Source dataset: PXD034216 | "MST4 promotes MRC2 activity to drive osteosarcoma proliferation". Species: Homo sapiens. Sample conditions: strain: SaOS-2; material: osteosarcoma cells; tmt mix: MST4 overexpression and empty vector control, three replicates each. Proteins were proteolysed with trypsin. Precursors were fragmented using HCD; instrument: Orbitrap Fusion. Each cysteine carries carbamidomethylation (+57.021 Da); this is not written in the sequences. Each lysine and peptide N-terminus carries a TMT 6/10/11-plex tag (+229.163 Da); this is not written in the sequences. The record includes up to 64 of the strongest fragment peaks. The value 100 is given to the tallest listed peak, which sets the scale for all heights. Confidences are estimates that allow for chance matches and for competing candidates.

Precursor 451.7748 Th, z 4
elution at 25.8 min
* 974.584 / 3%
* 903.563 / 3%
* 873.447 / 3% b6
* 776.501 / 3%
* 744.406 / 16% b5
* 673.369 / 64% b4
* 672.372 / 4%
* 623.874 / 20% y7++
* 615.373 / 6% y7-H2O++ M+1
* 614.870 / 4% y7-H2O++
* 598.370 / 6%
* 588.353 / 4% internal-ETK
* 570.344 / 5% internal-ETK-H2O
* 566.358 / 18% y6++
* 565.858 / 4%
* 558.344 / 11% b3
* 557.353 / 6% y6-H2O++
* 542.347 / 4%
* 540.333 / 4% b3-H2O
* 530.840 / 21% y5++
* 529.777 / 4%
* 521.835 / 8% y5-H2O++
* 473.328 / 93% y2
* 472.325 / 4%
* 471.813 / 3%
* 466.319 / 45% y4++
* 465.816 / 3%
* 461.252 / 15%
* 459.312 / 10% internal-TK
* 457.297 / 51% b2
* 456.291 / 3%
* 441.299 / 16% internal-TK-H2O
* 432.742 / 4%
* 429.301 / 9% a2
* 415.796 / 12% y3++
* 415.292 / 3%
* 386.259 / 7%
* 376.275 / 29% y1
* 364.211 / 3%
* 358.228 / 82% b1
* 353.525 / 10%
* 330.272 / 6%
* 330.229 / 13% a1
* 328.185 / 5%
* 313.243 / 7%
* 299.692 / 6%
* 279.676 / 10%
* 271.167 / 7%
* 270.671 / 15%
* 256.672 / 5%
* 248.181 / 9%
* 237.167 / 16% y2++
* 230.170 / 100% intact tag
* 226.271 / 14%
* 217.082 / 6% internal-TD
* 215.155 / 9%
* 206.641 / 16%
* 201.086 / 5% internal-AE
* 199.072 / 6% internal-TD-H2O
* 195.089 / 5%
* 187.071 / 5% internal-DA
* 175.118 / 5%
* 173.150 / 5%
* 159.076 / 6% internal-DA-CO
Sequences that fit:
- QVTDAETKPK (confident)
PTMs: only the fixed ones; Monoisotopic mass: 1803.0710 Da; Mass error: -0.5 ppm; Bonds covered: 9 of 9; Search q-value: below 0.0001; Protein: Mitotic checkpoint protein BUB3 (BUB3, O43684); Location: 315-324; Taxon: Homo sapiens; Order taken from the database: none